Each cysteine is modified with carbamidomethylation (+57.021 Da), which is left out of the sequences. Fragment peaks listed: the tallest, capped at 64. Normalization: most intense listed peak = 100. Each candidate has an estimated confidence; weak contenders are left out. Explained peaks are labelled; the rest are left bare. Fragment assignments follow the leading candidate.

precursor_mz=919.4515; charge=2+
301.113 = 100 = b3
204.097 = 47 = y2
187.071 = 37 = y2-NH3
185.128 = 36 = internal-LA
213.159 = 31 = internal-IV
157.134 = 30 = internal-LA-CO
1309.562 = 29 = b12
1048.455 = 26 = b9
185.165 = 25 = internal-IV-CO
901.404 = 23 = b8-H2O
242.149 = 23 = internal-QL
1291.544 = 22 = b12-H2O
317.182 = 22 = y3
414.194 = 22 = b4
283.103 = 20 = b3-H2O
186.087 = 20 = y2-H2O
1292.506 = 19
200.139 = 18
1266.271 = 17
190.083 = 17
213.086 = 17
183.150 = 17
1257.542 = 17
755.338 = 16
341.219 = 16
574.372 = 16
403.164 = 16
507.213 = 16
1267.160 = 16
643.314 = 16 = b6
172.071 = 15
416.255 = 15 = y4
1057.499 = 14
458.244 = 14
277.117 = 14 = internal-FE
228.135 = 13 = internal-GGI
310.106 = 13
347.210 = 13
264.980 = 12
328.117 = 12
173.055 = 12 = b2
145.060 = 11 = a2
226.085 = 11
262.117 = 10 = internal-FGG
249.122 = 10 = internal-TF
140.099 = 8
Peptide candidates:
  DGQLQTFEEFGGIVLAN (99%)
Modifications: none | Chemical formula: C82H124N20O28 | Monoisotopic mass: 1836.8894 Da | Precursor mass error: -0.5 ppm | Protein: Aconitate hydratase, mitochondrial (MMYC01_203991, A0A175W3J0) | Residues: 436-452 | Precursor neutral mass: 1836.888 Da | Specificity: one end was not made by the enzyme | Order not fixed by the main ion series: D1-G2, Q5-T6, F7-E9, F10-G12, A16-N17

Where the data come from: The sample derives from Madurella mycetomatis. Mycelia grown 7 days in iron-deplete medium, ground in liquid nitrogen, SDS lysis, FASP tryptic digest; 250 ng peptides on Dionex RSLCnano with Q Exactive, 2 h 13 min gradient, Top15 DDA; Proteome Discoverer search. Proteins were digested with trypsin. MS instrument: Q Exactive | fragmentation: HCD.